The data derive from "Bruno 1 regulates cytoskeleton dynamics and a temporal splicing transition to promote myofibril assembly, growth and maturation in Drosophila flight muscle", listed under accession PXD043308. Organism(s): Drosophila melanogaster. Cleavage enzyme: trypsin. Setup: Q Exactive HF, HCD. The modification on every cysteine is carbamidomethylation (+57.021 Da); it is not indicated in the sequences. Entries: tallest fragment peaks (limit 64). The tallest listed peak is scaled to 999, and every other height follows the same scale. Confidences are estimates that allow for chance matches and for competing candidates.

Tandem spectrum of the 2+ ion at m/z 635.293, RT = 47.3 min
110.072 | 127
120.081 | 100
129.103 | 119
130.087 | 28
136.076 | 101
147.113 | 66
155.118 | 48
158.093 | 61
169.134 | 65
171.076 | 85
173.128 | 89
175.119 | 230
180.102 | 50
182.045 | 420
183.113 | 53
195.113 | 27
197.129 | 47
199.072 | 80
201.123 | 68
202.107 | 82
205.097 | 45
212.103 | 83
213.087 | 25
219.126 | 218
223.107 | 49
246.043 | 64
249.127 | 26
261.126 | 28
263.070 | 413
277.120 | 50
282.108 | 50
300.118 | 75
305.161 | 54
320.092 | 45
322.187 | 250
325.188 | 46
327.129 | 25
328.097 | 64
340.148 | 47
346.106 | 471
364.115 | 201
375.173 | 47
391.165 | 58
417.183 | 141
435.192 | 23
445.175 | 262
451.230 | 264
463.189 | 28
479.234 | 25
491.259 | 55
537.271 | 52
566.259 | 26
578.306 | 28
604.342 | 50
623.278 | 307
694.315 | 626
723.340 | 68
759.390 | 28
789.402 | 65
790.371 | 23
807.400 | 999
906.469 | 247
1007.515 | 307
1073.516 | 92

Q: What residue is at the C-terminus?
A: R, arginine.

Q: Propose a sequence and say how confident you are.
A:
1) DM(ox)TVIAGDEFR (prob. 99%)

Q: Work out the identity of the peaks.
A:
F immonium 120.081
y1-NH3 158.093
int TV-CO 173.128
y1 175.119
int TV-H2O 183.113
b2-CH4SO 199.072
int TV 201.123
b2 263.070
int EF 277.120
b3-CH4SO 300.118
y2-NH3 305.161
y2 322.187
b3-H2O 346.106
b3 364.115
a4 435.192
b4-H2O 445.175
y3 451.230
b4 463.189
y4 566.259
y5 623.278
y6 694.315
y7-NH3 790.371
y7 807.400
y8 906.469
y9 1007.515

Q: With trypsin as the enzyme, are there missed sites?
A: Count: 0.